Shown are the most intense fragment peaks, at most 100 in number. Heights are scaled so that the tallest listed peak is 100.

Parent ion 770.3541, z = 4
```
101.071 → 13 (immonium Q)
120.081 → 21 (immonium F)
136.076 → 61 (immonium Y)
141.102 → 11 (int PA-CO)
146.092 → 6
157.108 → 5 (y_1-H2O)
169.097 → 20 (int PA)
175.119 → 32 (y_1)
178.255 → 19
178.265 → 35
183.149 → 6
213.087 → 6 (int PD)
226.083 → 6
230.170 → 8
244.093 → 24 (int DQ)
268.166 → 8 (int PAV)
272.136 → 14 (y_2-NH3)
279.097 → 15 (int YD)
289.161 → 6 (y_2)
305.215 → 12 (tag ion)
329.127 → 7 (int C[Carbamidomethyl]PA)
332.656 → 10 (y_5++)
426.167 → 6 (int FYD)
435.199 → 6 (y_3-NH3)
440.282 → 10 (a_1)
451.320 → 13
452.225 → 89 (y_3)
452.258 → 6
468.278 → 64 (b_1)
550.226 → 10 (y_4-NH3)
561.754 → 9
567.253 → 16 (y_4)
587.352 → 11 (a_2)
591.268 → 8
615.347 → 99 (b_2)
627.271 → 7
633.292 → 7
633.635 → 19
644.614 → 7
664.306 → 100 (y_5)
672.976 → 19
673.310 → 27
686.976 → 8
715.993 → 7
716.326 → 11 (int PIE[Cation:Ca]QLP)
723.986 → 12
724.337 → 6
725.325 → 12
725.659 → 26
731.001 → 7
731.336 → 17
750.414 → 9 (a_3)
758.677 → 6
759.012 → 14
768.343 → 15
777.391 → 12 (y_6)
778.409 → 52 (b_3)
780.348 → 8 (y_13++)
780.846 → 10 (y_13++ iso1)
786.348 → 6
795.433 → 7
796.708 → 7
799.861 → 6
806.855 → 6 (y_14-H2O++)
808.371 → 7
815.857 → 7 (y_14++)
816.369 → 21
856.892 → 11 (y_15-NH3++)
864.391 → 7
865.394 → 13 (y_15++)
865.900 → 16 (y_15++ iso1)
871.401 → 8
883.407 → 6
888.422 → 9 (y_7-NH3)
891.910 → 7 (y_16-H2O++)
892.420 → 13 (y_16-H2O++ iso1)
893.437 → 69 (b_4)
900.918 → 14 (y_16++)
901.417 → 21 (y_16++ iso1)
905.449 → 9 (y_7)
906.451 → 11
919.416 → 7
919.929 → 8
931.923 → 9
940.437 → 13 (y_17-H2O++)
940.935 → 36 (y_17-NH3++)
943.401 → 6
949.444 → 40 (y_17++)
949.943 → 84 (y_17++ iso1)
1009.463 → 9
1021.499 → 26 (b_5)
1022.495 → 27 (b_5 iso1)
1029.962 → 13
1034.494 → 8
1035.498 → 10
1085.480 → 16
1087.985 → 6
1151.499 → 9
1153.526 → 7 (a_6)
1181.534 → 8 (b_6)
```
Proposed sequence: [TMTpro]-YFYDQC[Carbamidomethyl]PAVAGYGPIEQLPDYNR, carrying a calcium ion in place of two protons (+37.947 Da) at an undetermined site, 90%
Protein match: Cytochrome b-c1 complex subunit 1, mitochondrial (Uqcrc1, Q9CZ13); Protein positions: 448-470

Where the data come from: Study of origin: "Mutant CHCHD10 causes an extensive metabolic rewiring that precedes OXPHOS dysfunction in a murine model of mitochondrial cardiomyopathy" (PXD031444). Organism: Mus musculus. Recorded for this sample: material: heart. Digestion of the proteins employed trypsin. Precursors were fragmented using HCD; instrument: Orbitrap Fusion Lumos.